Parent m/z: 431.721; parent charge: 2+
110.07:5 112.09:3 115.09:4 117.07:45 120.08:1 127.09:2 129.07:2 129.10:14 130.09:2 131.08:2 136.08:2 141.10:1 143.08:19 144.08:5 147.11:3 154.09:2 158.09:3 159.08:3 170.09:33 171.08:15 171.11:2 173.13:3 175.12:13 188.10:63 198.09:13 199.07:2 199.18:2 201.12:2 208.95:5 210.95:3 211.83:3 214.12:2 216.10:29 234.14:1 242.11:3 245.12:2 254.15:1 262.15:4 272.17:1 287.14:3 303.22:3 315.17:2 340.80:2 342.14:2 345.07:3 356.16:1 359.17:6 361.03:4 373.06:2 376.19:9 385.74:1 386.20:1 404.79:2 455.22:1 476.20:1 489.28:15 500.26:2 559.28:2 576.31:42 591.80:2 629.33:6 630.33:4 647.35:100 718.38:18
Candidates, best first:
1) NTASLNSR | 99%
Modifications: none
Theoretical neutral mass: 861.4304 Da
Intensity explained: 59%
Bonds covered: 6 of 7
Protein: Krev interaction trapped protein 1 (Krit1, Q6S5J6)
Protein positions: 19-26
Organism: Mus musculus
Precursor neutral mass: 861.427 Da
Order taken from the database: N1-T2
Assigned peaks: {"immonium R-NH3": 112.09, "AS-CO internal": 131.08, "y(1)-NH3": 158.09, "AS internal": 159.08, "SL-CO internal": 173.13, "y(1)": 175.12, "a(2)": 188.10, "b(2)-H2O": 198.09, "b(2)-NH3": 199.07, "SL internal": 201.12, "b(2)": 216.10, "y(2)-NH3": 245.12, "y(2)": 262.15, "b(3)": 287.14, "y(6)-H2O(2+)": 315.17, "b(4)-H2O": 356.16, "y(3)-NH3": 359.17, "y(3)": 376.19, "ASLN internal": 386.20, "y(4)": 489.28, "y(5)-NH3": 559.28, "y(5)": 576.31, "y(6)-H2O": 629.33, "y(6)": 647.35}

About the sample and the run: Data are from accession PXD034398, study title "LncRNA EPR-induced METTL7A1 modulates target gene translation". Sample source (organism): Mus musculus. Digestion of the proteins employed trypsin. Analysis was carried out on Q Exactive.